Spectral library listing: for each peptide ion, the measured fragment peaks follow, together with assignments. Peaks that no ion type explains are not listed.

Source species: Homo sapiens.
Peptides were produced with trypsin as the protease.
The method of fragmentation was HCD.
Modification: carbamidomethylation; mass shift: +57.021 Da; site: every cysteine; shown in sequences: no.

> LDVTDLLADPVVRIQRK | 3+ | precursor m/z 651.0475
147.11 9 y1
197.13 8 int. PV
201.12 29 a2
215.10 5 int. DV
229.12 51 b2
298.14 7 int. DVT-18
300.19 4 a3
316.15 11 int. DVT
328.19 16 b3
330.16 7 int. TDL
429.24 6 b4
498.33 79 y8^2
544.26 9 b5
555.84 6 y9^2
591.36 36 y10^2
639.39 10 y11-17^2
647.90 56 y11^2
657.34 6 b6
704.44 37 y12^2
761.96 57 y13^2
803.97 9 y14-17^2
812.48 100 y14^2
862.02 35 y15^2
919.54 28 y16^2
Assignment confidence: 0.99